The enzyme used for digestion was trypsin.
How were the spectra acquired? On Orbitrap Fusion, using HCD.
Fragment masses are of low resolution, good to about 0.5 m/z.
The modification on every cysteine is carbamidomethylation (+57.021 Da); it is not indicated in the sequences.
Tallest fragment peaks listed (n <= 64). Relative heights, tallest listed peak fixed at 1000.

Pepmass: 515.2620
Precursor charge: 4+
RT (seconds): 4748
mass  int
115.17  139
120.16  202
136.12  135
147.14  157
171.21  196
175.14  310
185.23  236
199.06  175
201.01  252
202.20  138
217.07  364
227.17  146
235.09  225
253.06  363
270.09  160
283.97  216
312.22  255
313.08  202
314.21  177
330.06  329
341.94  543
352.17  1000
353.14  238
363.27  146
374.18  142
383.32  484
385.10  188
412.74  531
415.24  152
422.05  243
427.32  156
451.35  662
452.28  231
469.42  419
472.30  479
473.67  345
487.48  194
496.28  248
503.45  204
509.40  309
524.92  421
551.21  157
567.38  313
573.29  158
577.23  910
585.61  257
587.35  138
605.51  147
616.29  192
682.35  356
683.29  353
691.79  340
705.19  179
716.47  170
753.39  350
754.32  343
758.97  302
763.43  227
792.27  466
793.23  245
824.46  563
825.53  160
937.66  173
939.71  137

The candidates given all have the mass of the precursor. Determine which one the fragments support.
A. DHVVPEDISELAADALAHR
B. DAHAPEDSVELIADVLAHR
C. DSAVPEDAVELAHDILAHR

(A)

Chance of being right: 99%
Annotation: 175.14 [y1 +R], 312.22 [y2 +H], 383.32 [y3 +A], 496.28 [y4 +L], 567.38 [y5 +A], 682.35 [y6 +D], 341.94 [y6(2+)], 753.39 [y7 +A], 824.46 [y8 +A], 412.74 [y8(2+)], 937.66 [y9 +L], 469.42 [y9(2+)], 577.23 [y11(2+) +SE], 691.79 [y13(2+) +DI], 253.06 [b2 +DH], 352.17 [b3 +V], 451.35 [b4 +V], 792.27 [b7 +PED], 235.09 [b2-18], 353.14 [b3+i], 452.28 [b4+i], 793.23 [b7+i], 825.53 [y8+i]